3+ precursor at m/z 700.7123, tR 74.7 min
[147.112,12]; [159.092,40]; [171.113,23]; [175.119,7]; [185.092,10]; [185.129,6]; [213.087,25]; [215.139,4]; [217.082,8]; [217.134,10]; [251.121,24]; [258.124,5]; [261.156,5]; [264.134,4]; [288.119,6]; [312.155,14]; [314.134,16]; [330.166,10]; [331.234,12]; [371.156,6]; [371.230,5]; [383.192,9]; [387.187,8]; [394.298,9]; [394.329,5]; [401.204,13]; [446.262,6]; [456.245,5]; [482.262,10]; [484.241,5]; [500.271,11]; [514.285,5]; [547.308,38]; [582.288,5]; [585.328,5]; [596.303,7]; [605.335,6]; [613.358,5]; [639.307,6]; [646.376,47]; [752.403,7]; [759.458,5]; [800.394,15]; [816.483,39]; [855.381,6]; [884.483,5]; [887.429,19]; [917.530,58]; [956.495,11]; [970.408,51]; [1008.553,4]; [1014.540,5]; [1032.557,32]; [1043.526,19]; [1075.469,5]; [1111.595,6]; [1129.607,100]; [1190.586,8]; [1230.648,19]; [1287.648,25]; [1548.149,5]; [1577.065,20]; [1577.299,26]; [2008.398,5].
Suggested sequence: VALDTIAWTPDTGLVTDALK (confidence 0.99)
Monoisotopic mass: 2099.1150 Da | Bonds covered: 14 of 19 | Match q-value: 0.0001 | Source protein: long-chain-fatty-acid--CoA ligase (A0A3Q0KJU6) | Organism: Schistosoma mansoni
Peak identities:
1129.607  y11+
917.530  y9+
646.376  y6+
159.092  W immonium
816.483  y8+
547.308  y5+
1032.557  y10+
213.087  internal-PD
171.113  b2+
1230.648  y12+
314.134  internal-TPD
312.155  internal-LDT-H2O
401.204  internal-ALDT
147.112  y1+
331.234  y3+
500.271  b5+
482.262  b5-H2O+
185.092  internal-PD-CO
330.166  internal-LDT
387.187  internal-DTGL
217.082  internal-DT
1111.595  y11-H2O+
185.129  internal-AL
288.119  internal-TDA
446.262  y4+
371.156  internal-PDTG
759.458  y7+
613.358  b6+
1014.540  y10-H2O+
484.241  internal-PDTGL
371.230  y7-H2O++
258.124  internal-AW
215.139  internal-TI
Apparently also in the isolation window: MFFGTDDPFSGFFTSGGKR/3 at m/z 700.99, with y1+ 175.119, y6+ 605.335, y7+ 752.403, y9+ 956.495, y10+ 1043.526, y12+ 1287.648

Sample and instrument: The material is from Schistosoma mansoni. The peptides come from proteins digested with trypsin.